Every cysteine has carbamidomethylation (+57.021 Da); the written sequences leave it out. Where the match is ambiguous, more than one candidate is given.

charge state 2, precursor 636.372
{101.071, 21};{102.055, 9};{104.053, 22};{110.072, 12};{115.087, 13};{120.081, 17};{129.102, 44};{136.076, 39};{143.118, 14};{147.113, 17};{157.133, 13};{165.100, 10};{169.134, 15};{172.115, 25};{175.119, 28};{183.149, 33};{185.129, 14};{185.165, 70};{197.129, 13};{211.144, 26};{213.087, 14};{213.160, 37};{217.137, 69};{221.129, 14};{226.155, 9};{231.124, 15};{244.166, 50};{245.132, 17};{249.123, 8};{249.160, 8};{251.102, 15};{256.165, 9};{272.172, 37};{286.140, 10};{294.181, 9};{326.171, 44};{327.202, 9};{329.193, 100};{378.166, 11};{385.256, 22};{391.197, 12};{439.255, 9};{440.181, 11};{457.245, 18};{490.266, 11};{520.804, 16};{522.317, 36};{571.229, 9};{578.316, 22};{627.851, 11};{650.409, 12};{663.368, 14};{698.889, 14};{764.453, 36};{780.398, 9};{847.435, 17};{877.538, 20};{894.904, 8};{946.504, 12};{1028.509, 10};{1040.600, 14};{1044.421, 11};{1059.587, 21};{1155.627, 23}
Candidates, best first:
#1 VILVNYIYFK | firm
Mods: none; Monoisotopic mass: 1270.7325 Da; Bond coverage: 6 of 9; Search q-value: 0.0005; Precursor neutral mass: 1270.729 Da; Residues the ladder does not order: V1-I2, N5-I7
Peak identities: [(120.08, "Imm-F"), (129.10, "y1-H2O"), (136.08, "Imm-Y"), (147.11, "y1"), (185.17, "a2"), (213.16, "b2"), (294.18, "y2"), (327.20, "int(LVN)"), (391.20, "int(NYI)"), (457.25, "y3"), (490.27, "int(LVNY)"), (847.44, "y6"), (946.50, "y7"), (1059.59, "y8")]

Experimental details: Digestion was done with trypsin. Spectra were acquired on Q Exactive HF-X.